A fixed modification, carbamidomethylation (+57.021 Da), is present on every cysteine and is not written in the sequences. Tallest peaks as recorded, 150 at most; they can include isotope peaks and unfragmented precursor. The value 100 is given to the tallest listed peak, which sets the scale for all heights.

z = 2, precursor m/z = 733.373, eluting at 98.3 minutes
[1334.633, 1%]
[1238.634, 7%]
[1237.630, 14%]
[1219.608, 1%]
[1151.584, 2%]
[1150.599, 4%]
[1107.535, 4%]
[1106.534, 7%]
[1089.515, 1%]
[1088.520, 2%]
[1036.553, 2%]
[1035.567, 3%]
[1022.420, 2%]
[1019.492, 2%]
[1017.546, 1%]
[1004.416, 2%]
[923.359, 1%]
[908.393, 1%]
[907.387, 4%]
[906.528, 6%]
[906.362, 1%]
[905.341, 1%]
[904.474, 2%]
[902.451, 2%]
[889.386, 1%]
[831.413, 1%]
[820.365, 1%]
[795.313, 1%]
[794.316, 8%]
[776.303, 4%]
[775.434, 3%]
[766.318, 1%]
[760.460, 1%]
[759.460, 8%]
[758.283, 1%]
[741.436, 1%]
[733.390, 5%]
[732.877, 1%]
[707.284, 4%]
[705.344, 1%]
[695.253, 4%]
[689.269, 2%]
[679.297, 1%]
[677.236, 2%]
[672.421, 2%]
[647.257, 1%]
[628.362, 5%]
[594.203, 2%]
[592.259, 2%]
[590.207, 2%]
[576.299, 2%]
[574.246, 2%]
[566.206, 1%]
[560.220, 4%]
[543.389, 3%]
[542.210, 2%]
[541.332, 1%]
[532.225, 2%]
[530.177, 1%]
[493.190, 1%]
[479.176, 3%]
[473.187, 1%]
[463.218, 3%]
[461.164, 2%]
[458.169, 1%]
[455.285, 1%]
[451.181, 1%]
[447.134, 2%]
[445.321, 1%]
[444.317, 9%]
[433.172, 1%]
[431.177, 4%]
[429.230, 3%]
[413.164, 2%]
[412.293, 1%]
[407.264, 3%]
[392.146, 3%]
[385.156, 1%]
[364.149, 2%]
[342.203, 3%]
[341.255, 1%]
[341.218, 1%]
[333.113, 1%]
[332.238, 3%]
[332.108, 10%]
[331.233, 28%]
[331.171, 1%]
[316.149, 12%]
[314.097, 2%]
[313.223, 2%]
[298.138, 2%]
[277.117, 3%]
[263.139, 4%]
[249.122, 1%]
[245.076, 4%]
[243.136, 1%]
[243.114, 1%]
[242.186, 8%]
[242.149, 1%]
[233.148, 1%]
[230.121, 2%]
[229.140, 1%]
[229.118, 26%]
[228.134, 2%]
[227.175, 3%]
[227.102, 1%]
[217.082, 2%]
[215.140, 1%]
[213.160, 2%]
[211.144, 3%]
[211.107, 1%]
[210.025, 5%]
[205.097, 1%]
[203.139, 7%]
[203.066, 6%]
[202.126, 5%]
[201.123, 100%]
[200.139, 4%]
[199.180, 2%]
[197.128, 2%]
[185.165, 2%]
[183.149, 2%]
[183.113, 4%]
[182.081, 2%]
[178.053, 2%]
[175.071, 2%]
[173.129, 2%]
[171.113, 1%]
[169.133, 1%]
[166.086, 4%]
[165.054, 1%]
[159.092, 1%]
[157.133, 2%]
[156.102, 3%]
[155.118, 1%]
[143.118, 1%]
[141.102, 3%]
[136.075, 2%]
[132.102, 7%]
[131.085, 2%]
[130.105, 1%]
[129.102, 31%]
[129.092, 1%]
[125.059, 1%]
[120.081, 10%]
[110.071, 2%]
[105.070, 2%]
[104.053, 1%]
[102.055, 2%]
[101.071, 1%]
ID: DISDEFSEVIKAL - 0.99
PTMs: none | Chemical formula: C65H104N14O24 | Share of listed intensity explained: 66% | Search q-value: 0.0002 | Observed mass: 1464.731 Da | Order taken from the database: D1-I2
Assignments:
E immonium	102.055
F immonium	120.081
y1+	132.102
internal SD-CO	175.071
internal VI-CO	185.165
internal KA	200.139
a2+	201.123
a2+ M+1	202.126
internal SD	203.066
y2+	203.139
b2-H2O+	211.107
internal VI	213.160
internal SE	217.082
b2+	229.118
b2+ M+1	230.121
internal IK	242.186
internal DE	245.076
internal EF-CO	249.122
internal EF	277.117
b3-H2O+	298.138
y3-H2O+	313.223
internal SDE-H2O	314.097
b3+	316.149
y3+	331.233
internal SDE	332.108
y3+ M+1	332.238
internal SDE M+1	333.113
internal VIK	341.255
internal EVI	342.203
internal EFS	364.149
internal DEF	392.146
internal VIKA	412.293
b4-H2O+	413.164
internal SEVI	429.230
b4+	431.177
y4+	444.317
y4+ M+1	445.321
internal FSEV	463.218
internal SDEF	479.176
internal EFSE	493.190
a5+	532.225
b5-H2O+	542.210
y5+	543.389
b5+	560.220
y6+	672.421
b6+	707.284
y7+	759.460
y7+ M+1	760.460
a7+	766.318
b7-H2O+	776.303
b7+	794.316
b7+ M+1	795.313
y8+	906.528
b8+	923.359
b9-H2O+	1004.416
b9+	1022.420
y9+	1035.567
y10+	1150.599
y11-H2O+	1219.608
y11+	1237.630
y11+ M+1	1238.634
b12+	1334.633

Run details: Sample: Homo sapiens. Experimental condition: material: prefrontal cortex, sarkosyl-insoluble filament extract; clinical group: FTLD-TDP type C; extract: sarkosyl-insoluble, chymotrypsin digest; fraction: 4. Proteins were subjected to digestion with chymotrypsin. Fragmentation by HCD; spectra measured on Q Exactive Plus.